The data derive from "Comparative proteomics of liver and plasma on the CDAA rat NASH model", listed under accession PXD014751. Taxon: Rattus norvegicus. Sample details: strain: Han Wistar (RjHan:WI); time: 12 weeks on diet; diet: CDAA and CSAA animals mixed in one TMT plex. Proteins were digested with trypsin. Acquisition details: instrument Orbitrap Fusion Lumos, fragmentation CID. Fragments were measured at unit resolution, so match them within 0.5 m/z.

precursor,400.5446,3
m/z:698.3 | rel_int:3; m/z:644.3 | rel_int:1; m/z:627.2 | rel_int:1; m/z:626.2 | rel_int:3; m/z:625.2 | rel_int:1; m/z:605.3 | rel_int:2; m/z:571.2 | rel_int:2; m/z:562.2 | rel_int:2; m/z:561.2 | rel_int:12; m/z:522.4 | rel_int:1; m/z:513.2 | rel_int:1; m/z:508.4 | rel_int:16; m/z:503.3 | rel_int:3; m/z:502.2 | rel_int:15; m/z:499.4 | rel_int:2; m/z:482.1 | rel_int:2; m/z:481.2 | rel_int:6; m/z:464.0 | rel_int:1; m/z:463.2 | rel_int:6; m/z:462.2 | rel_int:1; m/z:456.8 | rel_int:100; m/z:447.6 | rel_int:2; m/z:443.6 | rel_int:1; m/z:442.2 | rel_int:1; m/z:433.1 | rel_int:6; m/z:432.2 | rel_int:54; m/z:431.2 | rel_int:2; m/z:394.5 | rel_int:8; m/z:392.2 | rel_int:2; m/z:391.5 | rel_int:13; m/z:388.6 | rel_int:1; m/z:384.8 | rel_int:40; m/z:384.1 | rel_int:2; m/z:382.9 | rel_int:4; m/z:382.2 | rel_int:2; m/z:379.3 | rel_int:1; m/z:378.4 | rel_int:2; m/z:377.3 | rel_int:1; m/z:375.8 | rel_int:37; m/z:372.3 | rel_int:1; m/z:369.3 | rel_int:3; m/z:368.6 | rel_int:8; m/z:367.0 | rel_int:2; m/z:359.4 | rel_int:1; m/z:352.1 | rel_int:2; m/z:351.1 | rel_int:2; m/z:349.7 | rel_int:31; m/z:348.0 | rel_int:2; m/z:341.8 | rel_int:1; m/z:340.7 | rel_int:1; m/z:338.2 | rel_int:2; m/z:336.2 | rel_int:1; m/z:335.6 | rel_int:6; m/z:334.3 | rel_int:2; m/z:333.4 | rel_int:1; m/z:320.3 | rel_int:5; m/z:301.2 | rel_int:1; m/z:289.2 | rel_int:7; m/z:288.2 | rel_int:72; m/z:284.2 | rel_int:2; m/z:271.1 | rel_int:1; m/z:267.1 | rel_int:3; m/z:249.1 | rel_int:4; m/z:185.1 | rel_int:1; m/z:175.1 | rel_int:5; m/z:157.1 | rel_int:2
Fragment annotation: 175.1 (y1 +R), 288.2 (y2 +I), 502.2 (y4 +VD), 320.3 (y5++ +H), 384.8 (y6++ +E), 432.2 (b2 +(+229.16)-SD), 561.2 (b3 +E), 698.3 (b4 +H), 349.7 (b4++), 456.8 (b6++ +VD), 157.1 (y1-H2O), 375.8 (y6-H2O++), 394.5 (p-H2O+++), 503.3 (y4 isotope), 562.2 (b3 isotope)
Rank 1: (+229.16)-SDEHVDIR
Confidence: firm, 98%
Modifications: a TMT 6/10/11-plex tag on the N-terminus; Molecular formula: C47[13C]4H83N14[15N]O18; Precursor error: -2.1 ppm; Intensity explained: 73%; Bond coverage: 5 of 7; Species: Rattus norvegicus; Order taken from the database: S1-D2, V5-D6